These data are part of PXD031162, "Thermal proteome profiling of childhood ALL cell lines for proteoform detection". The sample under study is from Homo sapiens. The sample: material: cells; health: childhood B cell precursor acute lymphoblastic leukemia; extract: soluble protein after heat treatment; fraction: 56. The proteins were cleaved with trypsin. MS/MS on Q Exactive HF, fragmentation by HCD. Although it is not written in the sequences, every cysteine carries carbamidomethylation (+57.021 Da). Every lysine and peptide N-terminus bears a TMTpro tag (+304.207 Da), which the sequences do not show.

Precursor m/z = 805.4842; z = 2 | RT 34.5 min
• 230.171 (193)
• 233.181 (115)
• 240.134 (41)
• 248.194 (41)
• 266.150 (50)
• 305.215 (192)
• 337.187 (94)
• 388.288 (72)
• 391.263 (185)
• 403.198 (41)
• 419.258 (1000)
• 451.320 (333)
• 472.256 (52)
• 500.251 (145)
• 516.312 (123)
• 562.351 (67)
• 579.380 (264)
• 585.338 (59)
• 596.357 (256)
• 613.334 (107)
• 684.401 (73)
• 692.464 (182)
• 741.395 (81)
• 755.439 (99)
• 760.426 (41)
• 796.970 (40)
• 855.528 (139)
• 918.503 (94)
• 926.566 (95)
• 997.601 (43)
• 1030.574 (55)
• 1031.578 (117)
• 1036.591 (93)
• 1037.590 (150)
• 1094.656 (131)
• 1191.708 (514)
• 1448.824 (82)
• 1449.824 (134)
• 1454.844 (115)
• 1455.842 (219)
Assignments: 419.258 -> b1 | 1191.708 -> y8 | 451.320 -> y1 | 579.380 -> y2 | 596.357 -> y8^2+ | 305.215 -> cleaved tag | 391.263 -> a1 | 692.464 -> y3 | 500.251 -> internal PPAAY | 855.528 -> y4 | 1094.656 -> y7 | 516.312 -> b2 | 1031.578 -> b7 | 613.334 -> internal PPAAYI | 755.439 -> b5 | 926.566 -> y5 | 337.187 -> internal PPAA | 918.503 -> b6 | 684.401 -> b4 | 562.351 -> y2-NH3 | 266.150 -> internal PPA | 997.601 -> y6 | 240.134 -> internal PAA | 403.198 -> internal PAAY | 796.970 -> parent-NH3^2+
Match: NPPAAYIQK, very high, 99%
Modified residues: only the fixed ones; Chemical formula: C62[13C]14H122N14[15N]4O19; Mass error: +3.3 ppm; Bond coverage: 8 of 8; Organism: Homo sapiens; Observed mass: 1608.954 Da; Stretches of unproven order: none